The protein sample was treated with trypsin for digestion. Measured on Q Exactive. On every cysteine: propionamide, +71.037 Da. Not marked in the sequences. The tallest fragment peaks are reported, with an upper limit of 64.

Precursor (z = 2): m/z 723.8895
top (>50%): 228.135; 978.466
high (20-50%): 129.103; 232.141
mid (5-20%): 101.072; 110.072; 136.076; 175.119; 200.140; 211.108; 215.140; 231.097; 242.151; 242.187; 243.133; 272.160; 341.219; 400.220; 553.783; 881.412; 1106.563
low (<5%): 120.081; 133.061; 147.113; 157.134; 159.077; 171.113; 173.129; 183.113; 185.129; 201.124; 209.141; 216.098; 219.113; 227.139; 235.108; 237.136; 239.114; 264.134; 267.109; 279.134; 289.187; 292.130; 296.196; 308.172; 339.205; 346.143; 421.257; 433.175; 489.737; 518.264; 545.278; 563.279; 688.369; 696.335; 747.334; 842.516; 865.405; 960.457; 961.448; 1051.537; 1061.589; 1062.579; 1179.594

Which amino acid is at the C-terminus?
R = arginine.

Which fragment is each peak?
978.47: y_9 | 228.14: b_2 | 232.14: y_2 | 242.19: internal IK | 553.78: y_10++ | 1106.56: y_10 | 175.12: y_1 | 200.14: a_2 | 881.41: y_8 | 341.22: b_3 | 101.07: Q immonium | 211.11: b_2-NH3 | 489.74: y_9++ | 961.45: y_9-NH3 | 120.08: F immonium | 960.46: y_9-H2O | 696.34: y_6

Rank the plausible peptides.
#1 LNIKPGQTTFDGR (secure)